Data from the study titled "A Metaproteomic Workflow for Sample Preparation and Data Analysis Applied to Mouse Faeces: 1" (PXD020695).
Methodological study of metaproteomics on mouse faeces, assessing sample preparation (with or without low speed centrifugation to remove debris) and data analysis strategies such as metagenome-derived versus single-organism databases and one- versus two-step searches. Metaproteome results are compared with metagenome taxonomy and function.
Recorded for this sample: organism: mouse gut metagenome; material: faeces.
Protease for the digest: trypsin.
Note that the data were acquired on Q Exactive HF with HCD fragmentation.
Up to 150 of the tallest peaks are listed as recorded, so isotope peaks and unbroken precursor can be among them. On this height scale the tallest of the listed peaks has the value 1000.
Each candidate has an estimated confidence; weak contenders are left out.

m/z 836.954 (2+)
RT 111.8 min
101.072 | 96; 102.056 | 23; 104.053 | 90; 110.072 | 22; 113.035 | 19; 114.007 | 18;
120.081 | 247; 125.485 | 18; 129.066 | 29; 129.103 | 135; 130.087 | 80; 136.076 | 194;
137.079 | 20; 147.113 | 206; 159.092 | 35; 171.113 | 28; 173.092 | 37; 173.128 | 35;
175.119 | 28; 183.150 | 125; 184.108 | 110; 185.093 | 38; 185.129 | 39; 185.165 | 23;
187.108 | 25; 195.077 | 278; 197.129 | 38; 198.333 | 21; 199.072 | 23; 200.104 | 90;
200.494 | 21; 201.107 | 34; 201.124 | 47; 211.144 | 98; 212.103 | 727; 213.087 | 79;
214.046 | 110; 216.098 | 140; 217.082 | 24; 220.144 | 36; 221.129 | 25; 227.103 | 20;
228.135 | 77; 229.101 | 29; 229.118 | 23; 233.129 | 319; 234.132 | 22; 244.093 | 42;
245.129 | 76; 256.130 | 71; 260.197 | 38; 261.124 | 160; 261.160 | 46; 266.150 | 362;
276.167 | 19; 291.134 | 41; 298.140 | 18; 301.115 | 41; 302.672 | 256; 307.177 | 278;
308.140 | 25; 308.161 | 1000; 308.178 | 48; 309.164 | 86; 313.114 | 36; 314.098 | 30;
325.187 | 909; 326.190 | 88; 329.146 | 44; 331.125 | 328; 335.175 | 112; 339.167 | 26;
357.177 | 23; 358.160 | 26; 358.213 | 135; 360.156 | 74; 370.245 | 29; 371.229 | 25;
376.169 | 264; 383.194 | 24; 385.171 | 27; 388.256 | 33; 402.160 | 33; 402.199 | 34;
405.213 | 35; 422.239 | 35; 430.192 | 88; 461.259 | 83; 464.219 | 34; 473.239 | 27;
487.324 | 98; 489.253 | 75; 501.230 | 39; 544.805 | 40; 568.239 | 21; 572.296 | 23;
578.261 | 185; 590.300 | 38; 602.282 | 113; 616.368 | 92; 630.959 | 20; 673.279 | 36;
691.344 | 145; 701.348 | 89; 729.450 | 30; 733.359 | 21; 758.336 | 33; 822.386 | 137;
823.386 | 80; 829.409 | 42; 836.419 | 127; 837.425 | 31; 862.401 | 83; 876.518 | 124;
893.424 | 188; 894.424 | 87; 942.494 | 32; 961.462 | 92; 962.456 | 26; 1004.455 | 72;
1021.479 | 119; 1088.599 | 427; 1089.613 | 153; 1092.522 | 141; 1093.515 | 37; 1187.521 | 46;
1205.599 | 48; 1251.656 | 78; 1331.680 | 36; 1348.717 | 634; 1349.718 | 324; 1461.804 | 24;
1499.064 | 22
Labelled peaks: 147.113 [y1 +K] | 260.197 [y2 +L] | 388.256 [y3 +Q] | 487.324 [y4 +V] | 616.368 [y5 +E] | 729.450 [y6 +L] | 876.518 [y7 +F] | 1088.599 [y9 +PD] | 544.805 [y9²⁺] | 1251.656 [y10 +Y] | 1348.717 [y11 +P] | 1461.804 [y12 +L] | 212.103 [b2 +NP] | 325.187 [b3 +L] | 422.239 [b4 +P] | 129.103 [y1-H2O] | 130.087 [y1-NH3] | 370.245 [y3-H2O] | 371.229 [y3-NH3] | 1331.680 [y11-NH3] | 195.077 [b2-NH3] | 307.177 [b3-H2O] | 308.161 [b3-NH3] | 405.213 [b4-NH3] | 184.108 [a2] | 183.150 [internal-PL-CO] | 185.093 [internal-PD-CO] | 201.124 [internal-EV-CO] | 211.144 [internal-PL] | 213.087 [internal-PD] | 228.135 [internal-VQ] | 229.118 [internal-EV] | 233.129 [internal-PY-CO] | 261.124 [internal-PY] | 261.160 [internal-FL] | 339.167 [internal-EVQ-H2O] | 357.177 [internal-EVQ] | 360.156 [internal-PDF] | 473.239 [internal-PDFL] | 602.282 [internal-PDFLE] | 701.348 [internal-PDFLEV] | 733.359 [internal-PYPDFL] | 101.072 [Imm-Q] | 102.056 [Imm-E] | 120.081 [Imm-F] | 136.076 [Imm-Y] | 137.079 [Imm-Y 13C] | 234.132 [internal-PY-CO 13C] | 308.178 [b3-H2O 13C] | 309.164 [b3-NH3 13C] | 326.190 [b3 13C] | 1349.718 [y11 13C]
Potential peptides:
#1 NPLPYPDFLEVQLK, 0.99
Modified residues: none
Elemental formula: C80H121N17O22
Monoisotopic mass: 1671.8872 Da
Matched intensity: 59%
Backbone bonds with an ion: 11 of 13
Residues the ladder does not order: N1-P2, P6-D7